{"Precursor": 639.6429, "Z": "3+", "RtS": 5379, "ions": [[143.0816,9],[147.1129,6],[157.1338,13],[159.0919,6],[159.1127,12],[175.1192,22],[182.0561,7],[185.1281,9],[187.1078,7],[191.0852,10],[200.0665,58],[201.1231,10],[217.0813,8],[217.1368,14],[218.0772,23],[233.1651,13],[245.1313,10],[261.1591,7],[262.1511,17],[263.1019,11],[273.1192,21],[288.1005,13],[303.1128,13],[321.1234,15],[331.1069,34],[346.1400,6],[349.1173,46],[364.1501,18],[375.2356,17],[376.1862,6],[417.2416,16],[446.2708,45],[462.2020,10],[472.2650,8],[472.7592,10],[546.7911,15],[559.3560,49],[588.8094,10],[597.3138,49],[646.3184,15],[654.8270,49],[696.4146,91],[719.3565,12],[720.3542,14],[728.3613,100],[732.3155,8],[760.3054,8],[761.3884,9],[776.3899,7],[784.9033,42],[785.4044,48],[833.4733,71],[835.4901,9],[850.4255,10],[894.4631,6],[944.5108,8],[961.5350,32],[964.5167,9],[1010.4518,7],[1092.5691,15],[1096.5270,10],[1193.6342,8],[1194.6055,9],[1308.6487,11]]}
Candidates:
  [Carbamyl]-SSMLFDTMQHHLALSR | high
Mods: carbamylation on the N-terminus | Molecular formula: C81H129N25O25S2 | Calculated monoisotopic mass: 1915.9033 Da | Precursor error: +1.9 ppm | Intensity explained: 84% | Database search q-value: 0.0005 | Source protein: Microtubule-associated protein 1B (Map1b, P15205) | Observed mass: 1915.907 Da
Assignments: int. LA-CO 157.1338 | y1 175.1192 | int. LA 185.1281 | b2-H2O 200.0665 | int. LS 201.1231 | int. DT 217.0813 | int. ML-CO 217.1368 | b2 218.0772 | int. LF-CO 233.1651 | int. ML 245.1313 | int. LF 261.1591 | y2 262.1511 | int. FD 263.1019 | a3 321.1234 | b3-H2O 331.1069 | int. FDT-H2O 346.1400 | b3 349.1173 | int. FDT 364.1501 | y3 375.2356 | int. LFD 376.1862 | y7^2 417.2416 | y4 446.2708 | b4 462.2020 | y8-H2O^2 472.2650 | y8-NH3^2 472.7592 | y9^2 546.7911 | y5 559.3560 | y10^2 597.3138 | y11-NH3^2 646.3184 | y11^2 654.8270 | y6 696.4146 | y12-H2O^2 719.3565 | y12^2 728.3613 | y13-NH3^2 776.3899 | y13^2 784.9033 | y13^2 13C 785.4044 | y7 833.4733 | y14^2 850.4255 | y8-NH3 944.5108 | y8 961.5350 | y9 1092.5691 | y11 1308.6487

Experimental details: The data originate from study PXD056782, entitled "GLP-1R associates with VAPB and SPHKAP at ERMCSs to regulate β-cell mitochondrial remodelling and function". Origin (species): Rattus norvegicus. The study asks how the activated GLP-1 receptor in pancreatic beta cells links to mitochondrial remodelling. Anti-FLAG co-immunoprecipitates from rat INS-1 832/3 cells stably expressing SNAP/FLAG-tagged human GLP-1R were analysed by label-free LC-MS/MS to define receptor interactors under vehicle versus brief agonist stimulation. Sample conditions: material: beta cell line (insulinoma cells); extract: anti-FLAG co-immunoprecipitate, on-bead tryptic digest. Proteins were cut into peptides with trypsin. The peptide ions were fragmented by HCD; the mass spectrometer was Q Exactive.